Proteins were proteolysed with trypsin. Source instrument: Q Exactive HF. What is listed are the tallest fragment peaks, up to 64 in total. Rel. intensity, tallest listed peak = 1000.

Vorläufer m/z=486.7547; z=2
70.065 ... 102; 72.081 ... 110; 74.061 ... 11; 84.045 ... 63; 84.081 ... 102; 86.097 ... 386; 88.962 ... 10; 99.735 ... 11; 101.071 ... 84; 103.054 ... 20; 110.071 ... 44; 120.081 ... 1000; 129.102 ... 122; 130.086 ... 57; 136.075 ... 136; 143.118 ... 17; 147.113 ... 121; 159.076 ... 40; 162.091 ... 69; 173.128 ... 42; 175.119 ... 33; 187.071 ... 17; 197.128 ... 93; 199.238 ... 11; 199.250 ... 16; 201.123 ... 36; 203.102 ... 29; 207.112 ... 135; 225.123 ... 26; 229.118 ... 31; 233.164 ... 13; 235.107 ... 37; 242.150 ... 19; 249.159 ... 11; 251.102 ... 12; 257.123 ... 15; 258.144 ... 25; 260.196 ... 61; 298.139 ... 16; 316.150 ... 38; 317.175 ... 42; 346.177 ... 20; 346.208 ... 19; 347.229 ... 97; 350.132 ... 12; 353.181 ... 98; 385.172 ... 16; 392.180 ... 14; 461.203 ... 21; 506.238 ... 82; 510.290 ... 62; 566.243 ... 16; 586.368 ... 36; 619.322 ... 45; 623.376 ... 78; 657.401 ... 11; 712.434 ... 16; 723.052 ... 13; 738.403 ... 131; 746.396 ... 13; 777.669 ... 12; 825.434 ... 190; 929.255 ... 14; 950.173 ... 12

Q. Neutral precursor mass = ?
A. It is 971.495 Da, since (m/z − 1.00728) × 2 gives that value.

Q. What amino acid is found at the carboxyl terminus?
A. K, that is, lysine.

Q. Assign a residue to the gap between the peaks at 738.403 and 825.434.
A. The match is serine (S): gap 87.031, residue mass 87.032.

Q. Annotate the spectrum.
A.
- 147.113: y1 +K
- 260.196: y2 +L
- 347.229: y3 +S
- 510.290: y4 +Y
- 623.376: y5 +L
- 738.403: y6 +D
- 825.434: y7 +S
- 235.107: b2 +FS
- 350.132: b3 +D
- 129.102: y1-H2O
- 130.086: y1-NH3
- 207.112: a2
- 173.128: internal SL-CO
- 201.123: internal SL
- 229.118: internal DL
- 251.102: internal YS
- 298.139: internal SDL-H2O
- 316.150: internal SDL
- 392.180: internal DLY
- 84.081: imm. K-NH3
- 86.097: imm. L/I
- 120.081: imm. F
- 136.075: imm. Y

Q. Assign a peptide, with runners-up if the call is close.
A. FSDLYSLK
How sure: confident

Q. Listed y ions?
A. y1, y2, y3, y4, y5, y6 and y7.

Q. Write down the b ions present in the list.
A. b2 and b3.